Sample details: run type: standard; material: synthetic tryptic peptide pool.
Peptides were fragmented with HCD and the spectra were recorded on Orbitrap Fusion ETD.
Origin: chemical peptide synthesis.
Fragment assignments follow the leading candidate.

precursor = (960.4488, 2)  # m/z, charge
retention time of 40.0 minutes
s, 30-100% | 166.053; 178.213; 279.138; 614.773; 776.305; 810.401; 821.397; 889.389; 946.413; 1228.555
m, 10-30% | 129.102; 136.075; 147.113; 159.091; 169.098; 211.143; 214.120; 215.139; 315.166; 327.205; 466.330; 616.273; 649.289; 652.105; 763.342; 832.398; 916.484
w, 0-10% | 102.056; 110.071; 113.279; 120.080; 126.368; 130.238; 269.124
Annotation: 166.053 [y1], 279.138 [y2], 616.273 [b5], 776.305 [b6], 889.389 [b7], 946.413 [b8], 1228.555 [b11], 614.773 [b11 2+], 821.397 [b15 2+], 102.056 [y1-CH4SO], 215.139 [y2-CH4SO], 649.289 [b12-H2O 2+], 763.342 [b14-NH3 2+], 214.120 [internal NV], 269.124 [internal GPN], 315.166 [internal SIN], 327.205 [internal INV], 110.071 [imm. H], 136.075 [imm. Y]
Potential peptides:
#1 HLSDYC[Carbamidomethyl]IGPNASINVIM[Oxidation] (90%)
Precursor error: -4.5 ppm; Cleavages seen: 7 of 16; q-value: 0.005; Observed mass: 1918.883 Da; Termini: one end was not made by the enzyme; Order taken from the database: H1-Y5, P9-A11, S12-V15